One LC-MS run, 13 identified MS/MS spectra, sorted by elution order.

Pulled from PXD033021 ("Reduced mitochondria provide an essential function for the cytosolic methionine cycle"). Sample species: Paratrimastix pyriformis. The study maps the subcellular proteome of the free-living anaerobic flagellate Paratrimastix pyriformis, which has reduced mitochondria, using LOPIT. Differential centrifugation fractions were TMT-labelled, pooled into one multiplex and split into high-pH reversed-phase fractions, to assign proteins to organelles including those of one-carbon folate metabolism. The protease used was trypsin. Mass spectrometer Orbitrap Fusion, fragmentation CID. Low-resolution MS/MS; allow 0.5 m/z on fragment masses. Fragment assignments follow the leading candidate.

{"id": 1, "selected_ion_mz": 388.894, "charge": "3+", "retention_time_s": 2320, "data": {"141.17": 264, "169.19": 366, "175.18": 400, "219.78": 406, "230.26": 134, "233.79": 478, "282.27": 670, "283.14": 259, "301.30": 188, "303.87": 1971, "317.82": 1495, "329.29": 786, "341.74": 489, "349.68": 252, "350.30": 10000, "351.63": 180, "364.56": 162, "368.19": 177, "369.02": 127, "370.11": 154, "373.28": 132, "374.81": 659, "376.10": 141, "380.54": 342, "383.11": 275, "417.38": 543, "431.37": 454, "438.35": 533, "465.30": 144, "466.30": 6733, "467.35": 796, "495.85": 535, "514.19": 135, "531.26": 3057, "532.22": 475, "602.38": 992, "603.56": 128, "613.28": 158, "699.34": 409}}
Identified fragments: 175.18 (y(1) +R) | 417.38 (y(3) +IE) | 531.26 (y(4) +N) | 602.38 (y(5) +A) | 699.34 (y(6) +P) | 350.30 (y(6)²⁺) | 329.29 (b(1) +[TMT6plex]-V) | 466.30 (b(2) +H) | 233.79 (b(2)²⁺) | 282.27 (b(3)²⁺ +P) | 317.82 (b(4)²⁺ +A) | 374.81 (b(5)²⁺ +N) | 431.37 (b(6)²⁺ +I) | 495.85 (b(7)²⁺ +E) | 438.35 (a(2)) | 467.35 (b(2) iso1) | 532.22 (y(4) iso1) | 603.56 (y(5) iso1)
Top candidate: [TMT6plex]-VHPANIER [99%]
Taxon: Paratrimastix pyriformis

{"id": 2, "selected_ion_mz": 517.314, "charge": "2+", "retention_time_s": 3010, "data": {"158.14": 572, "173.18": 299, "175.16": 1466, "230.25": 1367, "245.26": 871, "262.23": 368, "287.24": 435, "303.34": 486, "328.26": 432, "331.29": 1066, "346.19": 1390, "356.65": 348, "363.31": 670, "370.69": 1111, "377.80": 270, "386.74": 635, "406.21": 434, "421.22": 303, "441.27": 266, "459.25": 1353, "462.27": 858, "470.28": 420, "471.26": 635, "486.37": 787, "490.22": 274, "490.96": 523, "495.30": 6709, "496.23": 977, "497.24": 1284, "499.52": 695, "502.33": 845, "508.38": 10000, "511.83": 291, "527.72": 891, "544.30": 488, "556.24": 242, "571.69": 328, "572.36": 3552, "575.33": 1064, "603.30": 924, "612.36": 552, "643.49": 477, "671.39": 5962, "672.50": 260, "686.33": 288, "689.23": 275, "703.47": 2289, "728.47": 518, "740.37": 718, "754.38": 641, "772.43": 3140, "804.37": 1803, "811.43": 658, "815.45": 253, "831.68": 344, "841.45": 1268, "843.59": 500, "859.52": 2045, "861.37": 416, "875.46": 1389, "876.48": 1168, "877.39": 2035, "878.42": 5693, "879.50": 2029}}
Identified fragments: 175.16 (y(1) +R) | 262.23 (y(2) +S) | 363.31 (y(3) +T) | 462.27 (y(4) +V) | 575.33 (y(5) +L) | 703.47 (y(6) +Q) | 331.29 (b(1) +[TMT6plex]-T) | 459.25 (b(2) +Q) | 572.36 (b(3) +L) | 671.39 (b(4) +V) | 772.43 (b(5) +T) | 859.52 (b(6) +S) | 158.14 (y(1)-NH3) | 346.19 (y(3)-NH3) | 686.33 (y(6)-NH3) | 441.27 (b(2)-H2O) | 754.38 (b(5)-H2O) | 841.45 (b(6)-H2O) | 303.34 (a(1)) | 544.30 (a(3)) | 508.38 (precursor-H2O²⁺) | 672.50 (b(4) iso1)
Top candidate: [TMT6plex]-TQLVTSR [99%]
Taxon: Paratrimastix pyriformis

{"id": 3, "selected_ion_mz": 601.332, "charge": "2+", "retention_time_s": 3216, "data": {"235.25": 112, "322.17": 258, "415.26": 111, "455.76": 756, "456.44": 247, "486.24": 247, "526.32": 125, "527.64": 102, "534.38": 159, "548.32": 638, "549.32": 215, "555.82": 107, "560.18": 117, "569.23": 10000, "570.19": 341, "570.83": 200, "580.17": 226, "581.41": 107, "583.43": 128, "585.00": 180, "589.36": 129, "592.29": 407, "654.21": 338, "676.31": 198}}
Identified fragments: 486.24 (b(4)) | 592.29 (precursor-H2O²⁺)
Top candidate: [TMT6plex]-GGAAPPM[Oxidation]LSR [90%]
Taxon: Paratrimastix pyriformis

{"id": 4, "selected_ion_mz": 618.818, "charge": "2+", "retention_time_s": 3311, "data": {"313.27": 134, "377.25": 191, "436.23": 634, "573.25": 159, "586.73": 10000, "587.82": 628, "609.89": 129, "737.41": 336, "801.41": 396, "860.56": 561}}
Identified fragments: 436.23 (y(3) +C[Carbamidomethyl]TR) | 860.56 (y(7)) | 377.25 (b(1) +[TMT6plex]-M[Oxidation]) | 801.41 (b(5))
Top candidate: [TMT6plex]-M[Oxidation]PVIDC[Carbamidomethyl]TR [90%]
Taxon: Paratrimastix pyriformis

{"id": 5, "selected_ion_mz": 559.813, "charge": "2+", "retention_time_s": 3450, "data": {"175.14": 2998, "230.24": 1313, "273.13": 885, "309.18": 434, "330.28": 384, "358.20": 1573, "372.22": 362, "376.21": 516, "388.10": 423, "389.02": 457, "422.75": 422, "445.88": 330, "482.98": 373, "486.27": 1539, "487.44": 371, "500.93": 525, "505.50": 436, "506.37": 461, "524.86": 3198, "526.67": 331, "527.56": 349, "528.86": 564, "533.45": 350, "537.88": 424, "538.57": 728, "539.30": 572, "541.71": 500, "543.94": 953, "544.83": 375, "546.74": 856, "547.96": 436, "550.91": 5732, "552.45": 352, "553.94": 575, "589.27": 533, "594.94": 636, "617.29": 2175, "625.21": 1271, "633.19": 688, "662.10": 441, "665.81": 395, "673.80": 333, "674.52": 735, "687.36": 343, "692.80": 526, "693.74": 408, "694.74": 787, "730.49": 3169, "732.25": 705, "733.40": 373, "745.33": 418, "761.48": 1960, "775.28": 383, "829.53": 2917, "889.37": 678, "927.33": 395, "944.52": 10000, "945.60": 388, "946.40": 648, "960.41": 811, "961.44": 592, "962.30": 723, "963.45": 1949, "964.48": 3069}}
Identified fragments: 175.14 (y(1) +R) | 761.48 (y(6)) | 358.20 (b(1) +[TMT6plex]-Q) | 486.27 (b(2) +Q) | 617.29 (b(3) +M) | 730.49 (b(4) +L) | 829.53 (b(5) +V) | 944.52 (b(6) +D) | 273.13 (y(2)-NH3) | 330.28 (a(1)) | 589.27 (a(3)) | 550.91 (precursor-H2O²⁺) | 487.44 (b(2) iso1) | 945.60 (b(6) iso1)
Top candidate: [TMT6plex]-QQMLVDR [99%]
Taxon: Paratrimastix pyriformis

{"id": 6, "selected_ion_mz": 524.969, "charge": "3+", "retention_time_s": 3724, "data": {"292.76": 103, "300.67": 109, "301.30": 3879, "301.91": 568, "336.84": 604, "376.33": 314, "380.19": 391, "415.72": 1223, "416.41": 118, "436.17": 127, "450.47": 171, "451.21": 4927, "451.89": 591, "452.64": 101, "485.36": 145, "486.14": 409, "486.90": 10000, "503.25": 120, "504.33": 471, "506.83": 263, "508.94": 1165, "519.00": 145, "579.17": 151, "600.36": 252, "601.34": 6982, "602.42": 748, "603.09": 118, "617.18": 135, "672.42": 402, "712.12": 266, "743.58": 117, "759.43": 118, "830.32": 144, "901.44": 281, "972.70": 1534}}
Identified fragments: 376.33 (y(1) +K[TMT6plex]) | 504.33 (y(2) +Q) | 601.34 (y(3) +P) | 301.30 (y(3)²⁺) | 672.42 (y(4) +A) | 336.84 (y(4)²⁺) | 759.43 (b(6)) | 380.19 (b(6)²⁺) | 415.72 (b(7)²⁺ +A) | 901.44 (b(8) +A) | 451.21 (b(8)²⁺) | 972.70 (b(9) +A) | 486.90 (b(9)²⁺) | 602.42 (y(3) iso1)
Top candidate: [TMT6plex]-QAAMAGAAAPQK[TMT6plex] [99%]
Taxon: Paratrimastix pyriformis

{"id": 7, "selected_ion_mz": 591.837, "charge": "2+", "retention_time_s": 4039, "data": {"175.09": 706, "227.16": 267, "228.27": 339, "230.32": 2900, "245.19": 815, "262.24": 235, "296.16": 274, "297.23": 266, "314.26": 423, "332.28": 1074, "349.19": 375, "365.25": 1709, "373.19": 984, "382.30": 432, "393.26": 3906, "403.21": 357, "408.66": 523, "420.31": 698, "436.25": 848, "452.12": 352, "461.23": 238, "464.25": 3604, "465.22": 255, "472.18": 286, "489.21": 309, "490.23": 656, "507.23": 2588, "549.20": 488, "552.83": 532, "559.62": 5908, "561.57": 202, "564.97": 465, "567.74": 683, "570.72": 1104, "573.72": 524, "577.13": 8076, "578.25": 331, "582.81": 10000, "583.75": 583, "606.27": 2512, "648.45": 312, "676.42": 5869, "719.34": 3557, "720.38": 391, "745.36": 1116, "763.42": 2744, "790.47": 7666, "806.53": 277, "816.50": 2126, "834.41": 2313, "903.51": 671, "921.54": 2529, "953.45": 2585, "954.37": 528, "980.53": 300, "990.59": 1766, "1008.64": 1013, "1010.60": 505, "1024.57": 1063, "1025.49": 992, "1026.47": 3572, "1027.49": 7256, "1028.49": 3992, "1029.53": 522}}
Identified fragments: 175.09 (y(1) +R) | 262.24 (y(2) +S) | 349.19 (y(3) +S) | 420.31 (y(4) +A) | 507.23 (y(5) +S) | 606.27 (y(6) +V) | 719.34 (y(7) +L) | 790.47 (y(8) +A) | 393.26 (b(1) +[TMT6plex]-Y) | 464.25 (b(2) +A) | 676.42 (b(4) +LV) | 763.42 (b(5) +S) | 834.41 (b(6) +A) | 921.54 (b(7) +S) | 1008.64 (b(8) +S) | 403.21 (y(4)-NH3) | 489.21 (y(5)-H2O) | 490.23 (y(5)-NH3) | 745.36 (b(5)-H2O) | 816.50 (b(6)-H2O) | 903.51 (b(7)-H2O) | 990.59 (b(8)-H2O) | 365.25 (a(1)) | 436.25 (a(2)) | 648.45 (a(4)) | 806.53 (a(6)) | 980.53 (a(8)) | 245.19 (y(2)-NH3 or y(5)-H2O²⁺) | 582.81 (precursor-H2O²⁺) | 465.22 (b(2) iso1) | 720.38 (y(7) iso1)
Top candidate: [TMT6plex]-YALVSASSR [99%]
Taxon: Paratrimastix pyriformis

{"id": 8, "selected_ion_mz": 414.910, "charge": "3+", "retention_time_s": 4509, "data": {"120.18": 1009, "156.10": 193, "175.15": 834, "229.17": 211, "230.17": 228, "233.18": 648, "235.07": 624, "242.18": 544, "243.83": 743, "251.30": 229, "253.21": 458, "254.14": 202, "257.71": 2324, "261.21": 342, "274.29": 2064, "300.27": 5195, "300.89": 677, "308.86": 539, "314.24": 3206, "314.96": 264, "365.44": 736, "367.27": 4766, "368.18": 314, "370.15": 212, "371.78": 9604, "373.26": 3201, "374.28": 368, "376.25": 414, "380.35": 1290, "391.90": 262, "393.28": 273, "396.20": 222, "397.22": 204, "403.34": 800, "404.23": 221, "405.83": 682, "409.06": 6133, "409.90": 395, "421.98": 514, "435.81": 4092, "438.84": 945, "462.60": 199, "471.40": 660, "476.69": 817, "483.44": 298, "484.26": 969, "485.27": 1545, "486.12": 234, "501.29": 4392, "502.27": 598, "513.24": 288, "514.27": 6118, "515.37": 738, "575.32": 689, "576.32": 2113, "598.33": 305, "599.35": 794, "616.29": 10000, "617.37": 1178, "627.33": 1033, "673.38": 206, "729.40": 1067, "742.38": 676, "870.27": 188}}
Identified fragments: 175.15 (y(1) +R) | 274.29 (y(2) +V) | 373.26 (y(3) +V) | 501.29 (y(4) +Q) | 251.30 (y(4)²⁺) | 616.29 (y(5) +D) | 308.86 (y(5)²⁺) | 729.40 (y(6) +L) | 365.44 (y(6)²⁺) | 438.84 (y(7)²⁺ +F) | 367.27 (b(1) +[TMT6plex]-H) | 514.27 (b(2) +F) | 257.71 (b(2)²⁺) | 627.33 (b(3) +L) | 314.24 (b(3)²⁺) | 742.38 (b(4) +D) | 371.78 (b(4)²⁺) | 435.81 (b(5)²⁺ +Q) | 485.27 (b(6)²⁺ +V) | 484.26 (y(4)-NH3) | 598.33 (y(5)-H2O) | 476.69 (b(6)-NH3²⁺ or b(6)-H2O²⁺) | 409.06 (precursor-H2O³⁺) | 120.18 (imm(F)) | 368.18 (b(1) iso1) | 374.28 (y(3) iso1) | 502.27 (y(4) iso1) | 515.37 (b(2) iso1) | 617.37 (y(5) iso1)
Top candidate: [TMT6plex]-HFLDQVVR [99%]
Taxon: Paratrimastix pyriformis

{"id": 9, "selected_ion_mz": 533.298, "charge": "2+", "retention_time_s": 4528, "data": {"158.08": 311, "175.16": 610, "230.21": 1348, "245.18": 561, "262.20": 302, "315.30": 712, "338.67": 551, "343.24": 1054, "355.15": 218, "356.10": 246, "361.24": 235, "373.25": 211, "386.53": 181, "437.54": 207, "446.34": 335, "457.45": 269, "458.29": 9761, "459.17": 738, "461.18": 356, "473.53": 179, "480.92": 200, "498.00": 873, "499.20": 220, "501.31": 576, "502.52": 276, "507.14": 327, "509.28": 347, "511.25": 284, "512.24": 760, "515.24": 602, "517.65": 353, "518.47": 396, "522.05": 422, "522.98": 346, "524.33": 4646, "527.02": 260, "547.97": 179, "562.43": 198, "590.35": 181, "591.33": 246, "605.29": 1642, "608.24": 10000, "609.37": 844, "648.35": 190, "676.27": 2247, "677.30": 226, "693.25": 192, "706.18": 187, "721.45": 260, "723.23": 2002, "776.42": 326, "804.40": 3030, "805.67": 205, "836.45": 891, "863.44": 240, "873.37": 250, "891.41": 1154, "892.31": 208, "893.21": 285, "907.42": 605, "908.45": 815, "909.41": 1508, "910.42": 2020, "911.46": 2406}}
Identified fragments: 175.16 (y(1) +R) | 262.20 (y(2) +S) | 461.18 (y(4) +AQ) | 608.24 (y(5) +F) | 723.23 (y(6) +D) | 343.24 (b(1) +[TMT6plex]-L) | 458.29 (b(2) +D) | 605.29 (b(3) +F) | 676.27 (b(4) +A) | 804.40 (b(5) +Q) | 891.41 (b(6) +S) | 158.08 (y(1)-NH3) | 591.33 (y(5)-NH3) | 873.37 (b(6)-H2O) | 315.30 (a(1)) | 776.42 (a(5)) | 863.44 (a(6)) | 524.33 (precursor-H2O²⁺) | 459.17 (b(2) iso1) | 609.37 (y(5) iso1) | 677.30 (b(4) iso1) | 892.31 (b(6) iso1)
Top candidate: [TMT6plex]-LDFAQSR [99%]
Taxon: Paratrimastix pyriformis

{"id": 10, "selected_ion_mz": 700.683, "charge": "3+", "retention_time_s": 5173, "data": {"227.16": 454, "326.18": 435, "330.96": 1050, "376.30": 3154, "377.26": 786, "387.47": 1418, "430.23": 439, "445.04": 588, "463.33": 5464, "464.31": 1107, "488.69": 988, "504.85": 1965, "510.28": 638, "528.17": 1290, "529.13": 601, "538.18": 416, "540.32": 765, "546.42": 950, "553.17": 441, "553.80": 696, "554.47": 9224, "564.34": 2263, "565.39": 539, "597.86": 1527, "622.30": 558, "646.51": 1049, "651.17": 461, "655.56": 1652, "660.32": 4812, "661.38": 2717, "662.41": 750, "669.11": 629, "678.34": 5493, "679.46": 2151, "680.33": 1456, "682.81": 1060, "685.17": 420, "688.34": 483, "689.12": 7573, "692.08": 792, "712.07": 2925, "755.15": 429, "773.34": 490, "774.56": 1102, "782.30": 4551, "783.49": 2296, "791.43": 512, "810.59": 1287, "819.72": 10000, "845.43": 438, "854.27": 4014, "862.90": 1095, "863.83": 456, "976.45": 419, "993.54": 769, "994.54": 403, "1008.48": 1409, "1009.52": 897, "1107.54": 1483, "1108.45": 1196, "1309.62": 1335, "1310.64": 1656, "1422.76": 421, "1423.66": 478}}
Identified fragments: 376.30 (y(1) +K[TMT6plex]) | 463.33 (y(2) +S) | 564.34 (y(3) +T) | 678.34 (y(4) +N) | 791.43 (y(5) +I) | 993.54 (y(7) +SD) | 660.32 (y(10)²⁺ +PEV) | 622.30 (b(3) +[TMT6plex]-DNY) | 782.30 (b(4) +C[Carbamidomethyl]) | 1008.48 (b(6) +PE) | 504.85 (b(6)²⁺) | 1107.54 (b(7) +V) | 554.47 (b(7)²⁺) | 597.86 (b(8)²⁺ +S) | 1309.62 (b(9) +D) | 655.56 (b(9)²⁺) | 1422.76 (b(10) +I) | 712.07 (b(10)²⁺) | 819.72 (b(12)²⁺ +NT) | 862.90 (b(13)²⁺ +S) | 774.56 (y(5)-NH3) | 646.51 (b(9)-H2O²⁺) | 810.59 (b(12)-H2O²⁺) | 377.26 (y(1) iso1) | 464.31 (y(2) iso1) | 565.39 (y(3) iso1) | 679.46 (y(4) iso1) | 783.49 (b(4) iso1) | 994.54 (y(7) iso1) | 1009.52 (b(6) iso1) | 1108.45 (b(7) iso1)
Top candidate: [TMT6plex]-DNYC[Carbamidomethyl]PEVSDINTSK[TMT6plex] [99%]
Taxon: Paratrimastix pyriformis

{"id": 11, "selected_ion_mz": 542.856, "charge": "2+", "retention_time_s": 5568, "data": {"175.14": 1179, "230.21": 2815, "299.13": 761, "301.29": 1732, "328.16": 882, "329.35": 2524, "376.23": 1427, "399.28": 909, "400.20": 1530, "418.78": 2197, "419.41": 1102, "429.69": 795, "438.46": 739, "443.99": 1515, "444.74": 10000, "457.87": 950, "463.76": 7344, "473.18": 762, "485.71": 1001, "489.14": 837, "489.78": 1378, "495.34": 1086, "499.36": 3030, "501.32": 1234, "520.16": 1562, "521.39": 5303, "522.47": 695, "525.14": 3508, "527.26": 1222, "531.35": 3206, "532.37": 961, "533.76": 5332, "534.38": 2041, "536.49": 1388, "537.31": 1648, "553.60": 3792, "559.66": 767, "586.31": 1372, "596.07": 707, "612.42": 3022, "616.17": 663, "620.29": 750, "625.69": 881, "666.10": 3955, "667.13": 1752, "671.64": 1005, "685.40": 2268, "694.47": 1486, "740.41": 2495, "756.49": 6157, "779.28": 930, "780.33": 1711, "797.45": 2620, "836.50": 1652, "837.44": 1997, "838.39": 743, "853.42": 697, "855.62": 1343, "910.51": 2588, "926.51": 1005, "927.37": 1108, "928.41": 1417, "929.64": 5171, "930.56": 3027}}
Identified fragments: 175.14 (y(1) +R) | 473.18 (y(4) +QGL) | 586.31 (y(5) +L) | 685.40 (y(6) +V) | 756.49 (y(7) +A) | 329.35 (b(1) +[TMT6plex]-V) | 400.20 (b(2) +A) | 499.36 (b(3) +V) | 612.42 (b(4) +L) | 740.41 (b(5) +Q) | 797.45 (b(6) +G) | 910.51 (b(7) +L) | 328.16 (y(3)-NH3) | 301.29 (a(1)) | 533.76 (precursor-H2O²⁺)
Top candidate: [TMT6plex]-VAVLQGLR [95%]
Taxon: Paratrimastix pyriformis

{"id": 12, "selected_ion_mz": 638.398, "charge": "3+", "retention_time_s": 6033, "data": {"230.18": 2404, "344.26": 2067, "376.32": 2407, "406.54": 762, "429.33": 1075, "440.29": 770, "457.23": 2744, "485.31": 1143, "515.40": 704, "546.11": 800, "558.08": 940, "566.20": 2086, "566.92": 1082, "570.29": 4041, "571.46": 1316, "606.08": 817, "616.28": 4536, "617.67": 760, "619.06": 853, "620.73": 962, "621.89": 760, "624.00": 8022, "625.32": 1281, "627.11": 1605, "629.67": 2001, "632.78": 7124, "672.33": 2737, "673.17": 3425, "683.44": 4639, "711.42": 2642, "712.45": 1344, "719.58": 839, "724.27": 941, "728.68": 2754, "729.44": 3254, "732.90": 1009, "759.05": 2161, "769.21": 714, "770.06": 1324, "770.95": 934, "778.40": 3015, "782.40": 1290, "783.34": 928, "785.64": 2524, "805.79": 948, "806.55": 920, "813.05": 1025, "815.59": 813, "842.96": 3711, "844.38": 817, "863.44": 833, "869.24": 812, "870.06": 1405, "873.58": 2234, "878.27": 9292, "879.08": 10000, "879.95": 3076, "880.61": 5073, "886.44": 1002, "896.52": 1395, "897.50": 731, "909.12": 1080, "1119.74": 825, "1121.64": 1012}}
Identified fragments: 376.32 (y(1) +K[TMT6plex]) | 886.44 (y(6)) | 566.20 (y(9)²⁺ +GGM) | 616.28 (y(10)²⁺ +V) | 672.33 (y(11)²⁺ +L) | 729.44 (y(12)²⁺ +I) | 785.64 (y(13)²⁺ +L) | 344.26 (b(1) +[TMT6plex]-N) | 457.23 (b(2) +L) | 570.29 (b(3) +I) | 683.44 (b(4) +L) | 782.40 (b(5) +V) | 896.52 (b(7) +GG) | 769.21 (b(13)²⁺) | 515.40 (y(2)-NH3) | 711.42 (y(4)-NH3) | 429.33 (a(2)) | 571.46 (b(3) iso1) | 712.45 (y(4)-NH3 iso1) | 897.50 (b(7) iso1)
Top candidate: [TMT6plex]-NLILVGGMGTPVRK[TMT6plex] [99%]
Taxon: Paratrimastix pyriformis

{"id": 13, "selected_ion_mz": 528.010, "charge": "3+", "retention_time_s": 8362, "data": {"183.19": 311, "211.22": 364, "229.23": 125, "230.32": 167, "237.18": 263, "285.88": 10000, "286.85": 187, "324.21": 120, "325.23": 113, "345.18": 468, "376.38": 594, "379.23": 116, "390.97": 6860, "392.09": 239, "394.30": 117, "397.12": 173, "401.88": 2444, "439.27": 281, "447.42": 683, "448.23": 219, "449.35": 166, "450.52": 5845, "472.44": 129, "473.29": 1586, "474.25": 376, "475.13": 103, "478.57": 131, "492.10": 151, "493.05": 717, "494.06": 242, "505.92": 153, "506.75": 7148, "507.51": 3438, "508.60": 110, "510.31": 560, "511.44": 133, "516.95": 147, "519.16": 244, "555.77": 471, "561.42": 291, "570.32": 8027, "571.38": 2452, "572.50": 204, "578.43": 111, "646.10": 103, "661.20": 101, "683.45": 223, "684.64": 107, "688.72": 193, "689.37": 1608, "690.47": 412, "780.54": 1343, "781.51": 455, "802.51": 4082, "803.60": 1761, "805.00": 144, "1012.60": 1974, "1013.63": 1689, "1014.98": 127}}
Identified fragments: 376.38 (y(1) +K[TMT6plex]) | 473.29 (y(2) +P) | 237.18 (y(2)²⁺) | 570.32 (y(3) +P) | 285.88 (y(3)²⁺) | 683.45 (y(4) +L) | 780.54 (y(5) +P) | 390.97 (y(5)²⁺) | 447.42 (y(6)²⁺ +L) | 561.42 (b(3) +[TMT6plex]-FAI) | 689.37 (b(4) +Q) | 345.18 (b(4)²⁺) | 802.51 (b(5) +L) | 401.88 (b(5)²⁺) | 450.52 (b(6)²⁺ +P) | 1012.60 (b(7) +L) | 506.75 (b(7)²⁺) | 555.77 (b(8)²⁺ +P) | 474.25 (y(2) iso1) | 571.38 (y(3) iso1) | 684.64 (y(4) iso1) | 690.47 (b(4) iso1) | 781.51 (y(5) iso1) | 803.60 (b(5) iso1)
Top candidate: [TMT6plex]-FAIQLPLPPK[TMT6plex] [99%]
Taxon: Paratrimastix pyriformis